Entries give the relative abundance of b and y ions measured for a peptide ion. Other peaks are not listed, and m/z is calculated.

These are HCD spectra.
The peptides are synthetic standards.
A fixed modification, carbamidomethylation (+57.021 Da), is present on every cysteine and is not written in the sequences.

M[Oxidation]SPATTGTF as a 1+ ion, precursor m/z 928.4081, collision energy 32
166.086 <9> "y1"
235.075 <54> "b2"
267.134 <15> "y2"
332.127 <23> "b3"
403.165 <51> "b4"
425.203 <9> "y4"
504.212 <21> "b5"
526.251 <15> "y5"
662.281 <6> "b7"
694.341 <100> "y7"
763.329 <13> "b8"

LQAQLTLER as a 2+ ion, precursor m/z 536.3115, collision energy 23
175.119 <3> "y1"
242.150 <52> "b2"
304.162 <3> "y2"
313.187 <11> "b3"
415.740 <1> "y7++"
417.246 <4> "y3"
441.246 <5> "b4"
479.769 <10> "y8++"
518.293 <16> "y4"
554.330 <4> "b5"
631.377 <15> "y5"
655.377 <1> "b6"
759.436 <18> "y6"
830.473 <100> "y7"
958.532 <3> "y8"

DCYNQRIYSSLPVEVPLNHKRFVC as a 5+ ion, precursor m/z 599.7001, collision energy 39
179.048 <53> "y1"
276.065 <39> "b2"
278.117 <5> "y2"
390.878 <2> "y9+++"
419.169 <22> "b6++"
423.724 <8> "y6++"
439.128 <3> "b3"
475.711 <8> "b7++"
480.745 <12> "y7++"
532.289 <5> "y13+++"
537.287 <10> "y8++"
553.171 <2> "b4"
557.243 <4> "b8++"
581.286 <17> "y4"
585.814 <100> "y9++"
600.759 <2> "b9++"
635.348 <13> "y10++"
681.230 <1> "b5"
682.359 <3> "y17+++"
699.869 <15> "y11++"
709.381 <21> "y5"
749.403 <11> "y12++"
797.930 <6> "y13++"
837.331 <17> "b6"
846.440 <19> "y6"
950.415 <15> "b7"
960.483 <18> "y7"
1073.567 <8> "y8"
1113.478 <3> "b8"
1170.620 <41> "y9"
1200.510 <2> "b9"
1287.542 <7> "b10"
1398.731 <3> "y11"
1400.626 <4> "b11"

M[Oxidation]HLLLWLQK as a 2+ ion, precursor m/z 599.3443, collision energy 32
147.113 <54> "y1"
275.171 <40> "y2"
285.102 <98> "b2"
388.255 <42> "y3"
398.186 <73> "b3"
405.720 <9> "b6++"
511.270 <44> "b4"
525.827 <36> "y8++"
574.335 <49> "y4"
624.354 <58> "b5"
687.419 <44> "y5"
800.503 <82> "y6"
810.433 <59> "b6"
913.587 <100> "y7"
923.517 <21> "b7"
1050.646 <14> "y8"
1051.576 <6> "b8"

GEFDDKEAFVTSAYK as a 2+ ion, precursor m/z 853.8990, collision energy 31
147.113 <61> "y1"
187.071 <43> "b2"
310.176 <100> "y2"
334.140 <14> "b3"
381.213 <36> "y3"
449.167 <10> "b4"
468.245 <53> "y4"
520.222 <12> "b9++"
564.194 <18> "b5"
569.293 <66> "y5"
569.756 <11> "b10++"
572.306 <15> "y10++"
620.280 <11> "b11++"
629.819 <21> "y11++"
668.361 <34> "y6"
687.333 <17> "y12++"
692.289 <8> "b6"
760.867 <39> "y13++"
815.430 <42> "y7"
821.331 <36> "b7"
825.388 <8> "y14++"
886.467 <65> "y8"
892.368 <28> "b8"
1015.509 <73> "y9"
1039.437 <42> "b9"
1138.505 <22> "b10"
1143.604 <34> "y10"
1239.553 <8> "b11"
1258.631 <21> "y11"
1326.585 <4> "b12"
1373.658 <26> "y12"
1397.622 <12> "b13"
1520.727 <6> "y13"
1560.685 <7> "b14"